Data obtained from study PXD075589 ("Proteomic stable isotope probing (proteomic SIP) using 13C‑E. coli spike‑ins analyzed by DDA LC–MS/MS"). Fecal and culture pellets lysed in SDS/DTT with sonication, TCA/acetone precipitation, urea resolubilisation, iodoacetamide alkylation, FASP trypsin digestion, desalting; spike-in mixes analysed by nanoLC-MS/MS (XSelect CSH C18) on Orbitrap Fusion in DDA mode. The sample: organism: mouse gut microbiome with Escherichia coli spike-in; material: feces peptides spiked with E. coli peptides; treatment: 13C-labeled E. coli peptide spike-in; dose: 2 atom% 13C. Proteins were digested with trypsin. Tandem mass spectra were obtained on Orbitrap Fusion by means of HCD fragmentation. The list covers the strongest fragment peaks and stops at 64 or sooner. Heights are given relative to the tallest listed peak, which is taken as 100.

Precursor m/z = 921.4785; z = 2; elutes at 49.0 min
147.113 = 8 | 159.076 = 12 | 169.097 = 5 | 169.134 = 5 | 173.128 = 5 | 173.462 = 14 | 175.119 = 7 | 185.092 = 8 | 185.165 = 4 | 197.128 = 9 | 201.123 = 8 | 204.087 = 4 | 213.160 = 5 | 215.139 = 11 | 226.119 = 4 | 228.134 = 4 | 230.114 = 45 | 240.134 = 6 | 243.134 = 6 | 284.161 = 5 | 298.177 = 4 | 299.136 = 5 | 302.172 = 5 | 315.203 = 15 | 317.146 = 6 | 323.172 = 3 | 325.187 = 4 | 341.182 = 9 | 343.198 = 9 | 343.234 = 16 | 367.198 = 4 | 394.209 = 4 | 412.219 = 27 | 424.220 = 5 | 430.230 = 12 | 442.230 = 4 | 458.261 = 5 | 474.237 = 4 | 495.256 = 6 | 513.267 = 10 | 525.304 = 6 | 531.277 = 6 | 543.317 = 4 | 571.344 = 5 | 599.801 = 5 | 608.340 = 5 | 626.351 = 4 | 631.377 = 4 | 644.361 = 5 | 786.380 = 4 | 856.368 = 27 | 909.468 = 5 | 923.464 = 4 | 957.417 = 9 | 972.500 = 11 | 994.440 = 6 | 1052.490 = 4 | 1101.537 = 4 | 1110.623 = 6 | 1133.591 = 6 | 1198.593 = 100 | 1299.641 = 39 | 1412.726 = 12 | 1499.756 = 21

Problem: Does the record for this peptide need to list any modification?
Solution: Negative.

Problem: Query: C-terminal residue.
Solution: The residue is lysine (K).

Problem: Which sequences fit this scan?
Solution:
* TGAISLTPEGSQELDPVK: 0.99

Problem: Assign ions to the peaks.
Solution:
y11 1198.593
b3 230.114
y12 1299.641
b5-H2O 412.219
y14 1499.756
y3 343.234
a4 315.203
b2 159.076
y13 1412.726
b5 430.230
y9 972.500
int(LT) 215.139
b4 343.198
int(PV) 197.128
y1 147.113
int(IS) 201.123
b6-H2O 525.304
int(EL) 243.134
int(SLT) 302.172
y11++ 599.801
y4 458.261
y5 571.344
int(SLT-H2O) 284.161
int(IS-CO) 173.128
b10-H2O 909.468
int(PV-CO) 169.134
b7 644.361
y10 1101.537
b4-H2O 325.187
b7-H2O 626.351
b6 543.317

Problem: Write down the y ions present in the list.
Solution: y1, y3, y4, y5, y9, y10, y11, y12, y13 and y14.

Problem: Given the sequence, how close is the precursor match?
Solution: Error in ppm: +0.3 (calculated m/z 921.4782).

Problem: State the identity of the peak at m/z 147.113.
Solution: Assignment for m/z 147.113: y1, i.e. the last residue (K), charge 1+.